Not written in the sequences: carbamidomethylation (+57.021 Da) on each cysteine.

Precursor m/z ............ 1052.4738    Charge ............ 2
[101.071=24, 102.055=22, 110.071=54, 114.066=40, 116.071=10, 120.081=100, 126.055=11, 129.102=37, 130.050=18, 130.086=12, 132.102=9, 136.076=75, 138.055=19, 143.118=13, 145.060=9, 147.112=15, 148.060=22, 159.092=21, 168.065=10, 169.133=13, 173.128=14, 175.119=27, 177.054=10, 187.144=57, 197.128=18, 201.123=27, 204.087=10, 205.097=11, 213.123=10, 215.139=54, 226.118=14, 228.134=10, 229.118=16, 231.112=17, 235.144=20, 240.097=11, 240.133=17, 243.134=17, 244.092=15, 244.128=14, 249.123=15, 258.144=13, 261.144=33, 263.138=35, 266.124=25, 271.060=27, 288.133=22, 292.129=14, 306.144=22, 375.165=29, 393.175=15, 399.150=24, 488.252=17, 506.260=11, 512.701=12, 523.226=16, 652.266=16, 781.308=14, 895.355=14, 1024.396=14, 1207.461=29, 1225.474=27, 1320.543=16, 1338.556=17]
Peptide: HQQEEENEGGSILSGFTLE
Estimated confidence: near certain
Modified residues: none | Precursor mass error: -3.0 ppm | Explained intensity: 43% | Backbone bonds with an ion: 10 of 18 | Observed mass: 2102.933 Da | Cleavage: one end was not made by the enzyme
Fragment annotation: imm(Q) (101.071), imm(E) (102.055), imm(H) (110.071), imm(F) (120.081), y1-H2O (130.050), y1 (148.060), GSI-H2O internal (240.133), y2-H2O (243.134), EGG internal (244.092), GSI internal (258.144), y2 (261.144), b2 (266.124), GFT-H2O internal (288.133), SGF internal (292.129), GFT internal (306.144), SGFT internal (393.175), b4 (523.226), b5 (652.266), b6 (781.308), b7 (895.355), b8 (1024.396), b11-H2O (1207.461), b11 (1225.474), b12-H2O (1320.543), b12 (1338.556)

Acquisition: Peptides were produced with trypsin as the protease.